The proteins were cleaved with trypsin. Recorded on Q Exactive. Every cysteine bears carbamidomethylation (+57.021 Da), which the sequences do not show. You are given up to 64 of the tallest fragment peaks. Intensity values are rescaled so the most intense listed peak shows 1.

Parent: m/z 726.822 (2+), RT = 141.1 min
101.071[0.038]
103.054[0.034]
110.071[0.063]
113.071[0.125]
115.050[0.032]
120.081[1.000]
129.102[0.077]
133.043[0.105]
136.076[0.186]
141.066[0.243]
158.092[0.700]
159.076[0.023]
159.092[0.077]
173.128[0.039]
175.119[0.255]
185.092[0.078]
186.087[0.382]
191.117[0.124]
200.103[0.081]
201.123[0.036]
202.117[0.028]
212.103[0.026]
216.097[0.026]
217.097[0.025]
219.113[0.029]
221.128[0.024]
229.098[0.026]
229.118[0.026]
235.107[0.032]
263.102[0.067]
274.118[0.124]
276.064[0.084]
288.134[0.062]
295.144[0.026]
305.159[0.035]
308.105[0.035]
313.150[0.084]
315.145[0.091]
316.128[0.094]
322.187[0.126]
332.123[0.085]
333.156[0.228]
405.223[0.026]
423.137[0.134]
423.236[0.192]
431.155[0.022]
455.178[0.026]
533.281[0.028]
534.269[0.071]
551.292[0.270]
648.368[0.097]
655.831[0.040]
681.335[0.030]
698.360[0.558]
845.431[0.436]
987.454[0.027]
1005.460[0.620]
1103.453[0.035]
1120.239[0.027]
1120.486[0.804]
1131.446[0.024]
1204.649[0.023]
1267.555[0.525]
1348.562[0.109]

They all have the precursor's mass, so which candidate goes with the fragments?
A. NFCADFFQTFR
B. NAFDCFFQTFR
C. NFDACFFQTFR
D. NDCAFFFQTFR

NAFDCFFQTFR, listed as B.

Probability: 99%
Annotated peaks: 101.071 immonium Q; 120.081 immonium F; 133.043 immonium C(cam); 158.092 a2; 175.119 y1; 186.087 b2; 191.117 int AF-CO; 219.113 int AF; 235.107 int FD-CO; 263.102 int FD; 276.064 int DC; 295.144 int FF; 305.159 a3; 308.105 int CF; 315.145 b3-H2O; 316.128 b3-NH3; 322.187 y2; 333.156 b3; 405.223 y3-H2O; 423.236 y3; 431.155 b4-NH3; 455.178 int CFF; 533.281 y4-H2O; 534.269 y4-NH3; 551.292 y4; 681.335 y5-NH3; 698.360 y5; 845.431 y6; 987.454 y7-H2O; 1005.460 y7; 1103.453 y8-NH3; 1120.486 y8; 1131.446 b9; 1267.555 y9